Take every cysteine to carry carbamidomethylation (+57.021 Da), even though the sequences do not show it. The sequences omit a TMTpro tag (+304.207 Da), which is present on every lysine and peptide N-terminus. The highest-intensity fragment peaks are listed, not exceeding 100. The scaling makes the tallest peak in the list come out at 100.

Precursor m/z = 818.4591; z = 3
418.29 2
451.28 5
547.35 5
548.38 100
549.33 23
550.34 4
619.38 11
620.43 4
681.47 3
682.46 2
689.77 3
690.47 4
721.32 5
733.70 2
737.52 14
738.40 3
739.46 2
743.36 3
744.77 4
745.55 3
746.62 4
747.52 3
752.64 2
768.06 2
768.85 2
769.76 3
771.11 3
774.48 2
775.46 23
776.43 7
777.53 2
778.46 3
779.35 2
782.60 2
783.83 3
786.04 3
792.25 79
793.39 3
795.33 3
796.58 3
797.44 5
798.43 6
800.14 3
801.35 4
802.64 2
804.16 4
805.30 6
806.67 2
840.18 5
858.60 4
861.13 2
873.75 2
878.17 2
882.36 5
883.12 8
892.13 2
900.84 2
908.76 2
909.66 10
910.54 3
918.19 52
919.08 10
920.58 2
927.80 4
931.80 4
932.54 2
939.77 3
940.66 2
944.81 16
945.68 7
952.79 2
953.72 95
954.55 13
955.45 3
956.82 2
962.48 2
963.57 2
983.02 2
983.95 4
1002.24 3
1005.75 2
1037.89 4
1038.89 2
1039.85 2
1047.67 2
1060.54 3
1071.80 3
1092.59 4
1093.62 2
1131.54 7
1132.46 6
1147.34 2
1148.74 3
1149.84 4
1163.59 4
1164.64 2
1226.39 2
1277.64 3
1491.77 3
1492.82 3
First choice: IQTQPGYANTLR[Deamidated]DAAPK
Est. probability: 90%
Mods: citrullination on R12; Formula: C96[13C]14H179N25[15N]4O33; Calculated mass: 2452.3571 Da; Precursor error: -0.7 ppm; Matched intensity: 53%; Bonds covered: 10 of 16; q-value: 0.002; Source protein: Solute carrier family 25 member 3 (SLC25A3, Q00325); Residues: 190-206; Measured neutral mass: 2452.355 Da
Peak identities: 548.38 (y2+), 953.72 (b15++), 918.19 (b14++), 549.33 (y2+ iso1), 775.46 (b4+), 944.81 (b15-H2O++ or b15-NH3++), 737.52 (b11-H2O++), 619.38 (y3+), 909.66 (b14-NH3++), 776.43 (b4+ iso1), 451.28 (y1+), 1163.59 (b8+), 690.47 (y4+), 1092.59 (b7+), 620.43 (y3+ iso1), 1492.82 (b11+ iso1), 1491.77 (b11+), 1277.64 (b9+), 1093.62 (b7+ iso1), 962.48 (y6+), 1164.64 (b8+ iso1), 418.29 (b1+)

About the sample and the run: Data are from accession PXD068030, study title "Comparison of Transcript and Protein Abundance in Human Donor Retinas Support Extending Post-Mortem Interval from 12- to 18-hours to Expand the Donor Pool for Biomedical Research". The sample was sourced from Homo sapiens. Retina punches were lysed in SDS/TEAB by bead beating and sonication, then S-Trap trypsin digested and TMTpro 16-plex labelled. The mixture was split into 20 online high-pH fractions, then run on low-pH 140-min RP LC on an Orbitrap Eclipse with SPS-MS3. Conditions of this sample: material: retina (macular punch inferior to fovea); mixed in multiplex: post-mortem interval 12 h and 18 h, 7 donors; fraction: high pH fraction 24% acetonitrile. For digestion, trypsin was used. Fragmentation: CID; instrument: Orbitrap Eclipse. Fragment masses are of low resolution, good to about 0.5 m/z.